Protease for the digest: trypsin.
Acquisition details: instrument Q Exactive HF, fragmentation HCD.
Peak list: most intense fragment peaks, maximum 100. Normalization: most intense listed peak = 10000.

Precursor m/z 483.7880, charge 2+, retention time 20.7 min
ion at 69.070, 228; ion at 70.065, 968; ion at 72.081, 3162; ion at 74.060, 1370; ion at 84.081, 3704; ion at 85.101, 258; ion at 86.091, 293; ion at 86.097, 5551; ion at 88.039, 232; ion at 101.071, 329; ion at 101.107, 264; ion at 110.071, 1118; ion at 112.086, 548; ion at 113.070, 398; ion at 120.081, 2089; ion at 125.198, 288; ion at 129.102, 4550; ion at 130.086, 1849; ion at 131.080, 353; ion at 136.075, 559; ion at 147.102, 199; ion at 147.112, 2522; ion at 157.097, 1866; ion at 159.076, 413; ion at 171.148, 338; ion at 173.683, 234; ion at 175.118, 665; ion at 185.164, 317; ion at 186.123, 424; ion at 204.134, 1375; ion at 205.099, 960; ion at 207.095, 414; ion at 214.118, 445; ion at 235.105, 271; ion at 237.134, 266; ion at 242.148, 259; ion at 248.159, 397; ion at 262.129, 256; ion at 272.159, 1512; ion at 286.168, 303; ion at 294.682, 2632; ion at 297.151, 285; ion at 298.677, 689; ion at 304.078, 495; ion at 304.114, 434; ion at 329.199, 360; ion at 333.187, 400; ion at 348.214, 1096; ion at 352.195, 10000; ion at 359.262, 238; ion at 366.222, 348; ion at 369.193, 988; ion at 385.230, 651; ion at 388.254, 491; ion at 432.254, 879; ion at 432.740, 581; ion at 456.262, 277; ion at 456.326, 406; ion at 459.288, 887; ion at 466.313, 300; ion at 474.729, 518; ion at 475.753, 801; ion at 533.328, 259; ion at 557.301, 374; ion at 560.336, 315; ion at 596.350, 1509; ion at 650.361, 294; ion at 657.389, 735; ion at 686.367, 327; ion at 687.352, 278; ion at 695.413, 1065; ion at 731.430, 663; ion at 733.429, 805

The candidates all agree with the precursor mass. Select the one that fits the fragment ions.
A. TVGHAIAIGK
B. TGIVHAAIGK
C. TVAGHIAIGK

Pick B, TGIVHAAIGK.

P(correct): 99%
Annotated peaks: 147.112 = y_1 | 204.134 = y_2 | 388.254 = y_4 | 459.288 = y_5 | 596.350 = y_6 | 298.677 = y_6^2+ | 695.413 = y_7 | 348.214 = y_7^2+ | 159.076 = b_2 | 272.159 = b_3 | 650.361 = b_7 | 129.102 = y_1-H2O | 130.086 = y_1-NH3 | 186.123 = y_2-H2O | 74.060 = a_1 | 131.080 = a_2 | 242.148 = int(AIG) | 72.081 = imm. V | 84.081 = imm. K-NH3 | 86.097 = imm. L/I | 101.107 = imm. K | 110.071 = imm. H